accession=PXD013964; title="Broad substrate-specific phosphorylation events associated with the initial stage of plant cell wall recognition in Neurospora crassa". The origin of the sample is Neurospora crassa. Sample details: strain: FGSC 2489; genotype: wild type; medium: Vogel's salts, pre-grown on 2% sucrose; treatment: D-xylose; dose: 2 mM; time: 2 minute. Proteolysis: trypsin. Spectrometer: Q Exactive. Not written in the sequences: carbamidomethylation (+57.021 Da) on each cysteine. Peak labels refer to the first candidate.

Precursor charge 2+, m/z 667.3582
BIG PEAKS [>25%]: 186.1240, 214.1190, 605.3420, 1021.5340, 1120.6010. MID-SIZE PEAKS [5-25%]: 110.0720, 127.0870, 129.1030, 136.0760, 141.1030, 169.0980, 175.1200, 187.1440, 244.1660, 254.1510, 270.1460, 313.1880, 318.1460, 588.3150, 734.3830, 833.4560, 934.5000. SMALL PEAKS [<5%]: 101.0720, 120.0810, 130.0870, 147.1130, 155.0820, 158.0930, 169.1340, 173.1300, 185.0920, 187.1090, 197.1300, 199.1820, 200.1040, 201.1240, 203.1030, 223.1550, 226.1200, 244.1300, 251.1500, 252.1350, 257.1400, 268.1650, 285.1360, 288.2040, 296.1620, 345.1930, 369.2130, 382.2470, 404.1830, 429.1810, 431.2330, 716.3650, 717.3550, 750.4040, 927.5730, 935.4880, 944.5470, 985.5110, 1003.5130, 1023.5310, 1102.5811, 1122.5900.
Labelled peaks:
  175.1200 y1
  288.2040 y2
  605.3420 y5
  734.3830 y6
  833.4560 y7
  934.5000 y8
  1021.5340 y9
  1120.6010 y10
  214.1190 b2
  313.1880 b3
  158.0930 y1-NH3
  588.3150 y5-NH3
  717.3550 y6-NH3
  296.1620 b3-NH3
  186.1240 a2
  127.0870 int(PG-CO)
  155.0820 int(PG)
  169.0980 int(VS-H2O)
  173.1300 int(TV-CO)
  187.1090 int(VS)
  201.1240 int(TV)
  318.1460 int(PGY)
  431.2330 int(PGYL)
  136.0760 Y immonium
Peptide: NVVSTVEPGYLR - 0.99
Modified residues: none
Formula: C59H96N16O19
Calculated monoisotopic mass: 1332.7038 Da
Bonds covered: 8 of 11